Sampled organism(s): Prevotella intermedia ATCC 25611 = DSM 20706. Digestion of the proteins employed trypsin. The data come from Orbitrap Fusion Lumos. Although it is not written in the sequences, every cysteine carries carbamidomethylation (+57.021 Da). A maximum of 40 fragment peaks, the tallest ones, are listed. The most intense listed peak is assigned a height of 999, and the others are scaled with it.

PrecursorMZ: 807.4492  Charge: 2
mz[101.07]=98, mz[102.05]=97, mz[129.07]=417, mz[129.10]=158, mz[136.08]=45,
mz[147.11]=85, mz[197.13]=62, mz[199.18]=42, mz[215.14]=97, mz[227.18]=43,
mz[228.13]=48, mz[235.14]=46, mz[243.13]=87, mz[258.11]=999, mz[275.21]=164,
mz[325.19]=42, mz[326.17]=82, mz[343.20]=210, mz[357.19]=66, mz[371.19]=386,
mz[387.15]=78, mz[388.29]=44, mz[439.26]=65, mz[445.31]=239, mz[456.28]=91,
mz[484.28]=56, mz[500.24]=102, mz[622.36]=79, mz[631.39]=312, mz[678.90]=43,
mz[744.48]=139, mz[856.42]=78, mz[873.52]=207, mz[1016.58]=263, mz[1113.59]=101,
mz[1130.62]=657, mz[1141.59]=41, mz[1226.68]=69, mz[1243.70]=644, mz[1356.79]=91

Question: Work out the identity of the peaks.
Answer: {"a2": 101.07, "immonium E": 102.05, "b2": 129.07, "y1-H2O": 129.10, "y1": 147.11, "internal IL-CO": 199.18, "internal EI-CO": 215.14, "internal IL": 227.18, "internal LN": 228.13, "internal EI": 243.13, "b3": 258.11, "y2": 275.21, "a4": 343.20, "internal IWG": 357.19, "b4": 371.19, "internal NE[Methyl]E": 387.15, "y3": 388.29, "y4": 445.31, "a5": 456.28, "b5": 484.28, "internal LNE[Methyl]E": 500.24, "y10(2+)": 622.36, "y5": 631.39, "y11(2+)": 678.90, "y6": 744.48, "y7": 873.52, "y8": 1016.58, "y9-NH3": 1113.59, "y9": 1130.62, "y10-NH3": 1226.68, "y10": 1243.70, "y11": 1356.79}

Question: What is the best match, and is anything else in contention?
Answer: GAEILNE[Methyl]EIWGLKK (0.90)